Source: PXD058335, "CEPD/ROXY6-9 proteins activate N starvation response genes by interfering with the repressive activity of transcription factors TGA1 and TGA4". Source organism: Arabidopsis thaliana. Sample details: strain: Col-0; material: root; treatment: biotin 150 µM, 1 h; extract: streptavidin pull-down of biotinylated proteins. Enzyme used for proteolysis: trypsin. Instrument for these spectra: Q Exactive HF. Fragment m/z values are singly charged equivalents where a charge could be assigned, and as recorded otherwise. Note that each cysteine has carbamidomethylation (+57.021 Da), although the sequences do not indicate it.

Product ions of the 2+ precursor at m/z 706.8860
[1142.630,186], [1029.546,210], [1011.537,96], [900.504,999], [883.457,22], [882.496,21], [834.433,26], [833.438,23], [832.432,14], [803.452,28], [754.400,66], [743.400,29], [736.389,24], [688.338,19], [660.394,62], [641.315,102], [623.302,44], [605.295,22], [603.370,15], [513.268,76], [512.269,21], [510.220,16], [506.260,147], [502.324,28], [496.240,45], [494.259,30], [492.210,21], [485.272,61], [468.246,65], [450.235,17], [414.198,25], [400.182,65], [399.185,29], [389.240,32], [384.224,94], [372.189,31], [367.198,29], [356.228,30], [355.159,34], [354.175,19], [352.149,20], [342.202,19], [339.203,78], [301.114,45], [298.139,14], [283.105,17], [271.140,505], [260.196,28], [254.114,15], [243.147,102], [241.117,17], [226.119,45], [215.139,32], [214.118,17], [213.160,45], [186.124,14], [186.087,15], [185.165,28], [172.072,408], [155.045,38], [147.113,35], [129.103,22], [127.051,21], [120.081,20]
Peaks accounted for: 147.11 y1; 260.20 y2; 389.24 y3; 502.32 y4; 603.37 y5; 660.39 y6; 803.45 y7; 900.50 y8; 1029.55 y9; 1142.63 y10; 172.07 b2; 271.14 b3; 384.22 b4; 513.27 b5; 129.10 y1-H2O; 882.50 y8-H2O; 1011.54 y9-H2O; 155.05 b2-NH3; 254.11 b3-NH3; 367.20 b4-NH3; 496.24 b5-NH3; 243.15 a3; 356.23 a4; 485.27 a5; 185.17 internal VL-CO; 186.12 internal NV-CO; 213.16 internal VL; 214.12 internal NV; 215.14 internal TI; 241.12 internal PE[Methyl]; 298.14 internal PE[Methyl]G; 342.20 internal VLE; 399.19 internal PE[Methyl]GT; 512.27 internal PE[Methyl]GTI; 641.32 internal PE[Methyl]GTIE
What it could be:
#1 GNVLEPE[Methyl]GTIEIK (90%)
Mods: methylation on E7
Molecular formula: C62H105N15O22
Monoisotopic mass: 1411.7559 Da
Explained intensity: 77%
Stretches of unproven order: G1-N2